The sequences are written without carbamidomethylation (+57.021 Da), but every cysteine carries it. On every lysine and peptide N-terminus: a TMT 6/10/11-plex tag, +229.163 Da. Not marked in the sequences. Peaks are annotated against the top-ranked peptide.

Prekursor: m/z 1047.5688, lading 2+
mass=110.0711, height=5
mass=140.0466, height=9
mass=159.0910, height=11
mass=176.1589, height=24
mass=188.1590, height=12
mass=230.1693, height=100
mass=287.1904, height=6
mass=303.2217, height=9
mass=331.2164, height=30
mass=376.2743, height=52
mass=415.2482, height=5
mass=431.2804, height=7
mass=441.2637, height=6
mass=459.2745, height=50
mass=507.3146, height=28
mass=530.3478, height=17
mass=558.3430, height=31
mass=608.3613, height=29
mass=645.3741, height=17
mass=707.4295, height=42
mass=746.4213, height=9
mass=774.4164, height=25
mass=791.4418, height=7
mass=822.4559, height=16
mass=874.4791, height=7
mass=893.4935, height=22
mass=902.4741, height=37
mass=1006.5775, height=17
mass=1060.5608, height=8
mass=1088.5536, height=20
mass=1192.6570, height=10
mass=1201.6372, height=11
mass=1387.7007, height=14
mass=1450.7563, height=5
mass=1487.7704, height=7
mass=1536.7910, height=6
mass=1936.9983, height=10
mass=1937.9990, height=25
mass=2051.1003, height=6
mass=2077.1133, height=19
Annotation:
y1 +K: 376.2743
y2 +M: 507.3146
y3 +T: 608.3613
y4 +V: 707.4295
y5 +D: 822.4559
y6 +A: 893.4935
y7 +L: 1006.5775
y8 +W: 1192.6570
y11 +SEQ: 1536.7910
b1 +T: 331.2164
b2 +Q: 459.2745
b3 +V: 558.3430
b4 +S: 645.3741
b5 +E: 774.4164
b6 +Q: 902.4741
b7 +W: 1088.5536
b8 +L: 1201.6372
b10 +AD: 1387.7007
b2-H2O: 441.2637
a1: 303.2217
a2: 431.2804
a3: 530.3478
a5: 746.4213
a6: 874.4791
a7: 1060.5608
imm W: 159.0910
whole tag: 230.1693
Putative peptide: TQVSEQWLADVTMK - secure, 99%
Chemical formula: C87[13C]8H154N20[15N]2O28S
Calculated monoisotopic mass: 2093.1233 Da
Precursor error: -0.1 ppm
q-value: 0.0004
Protein match: Peptide-N(4)-(N-acetyl-beta-glucosaminyl)asparagine amidase (NEMVEDRAFT_v1g129845, A7SSF4)
Residues: 378-391
Organism: Nematostella vectensis

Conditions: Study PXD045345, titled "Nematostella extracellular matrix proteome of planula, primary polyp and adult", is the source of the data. The sample is from Nematostella vectensis. Recorded for this sample: material: decellularized mesoglea (extracellular matrix). The enzyme used for digestion was trypsin. The experiment used Q Exactive as its mass spectrometer.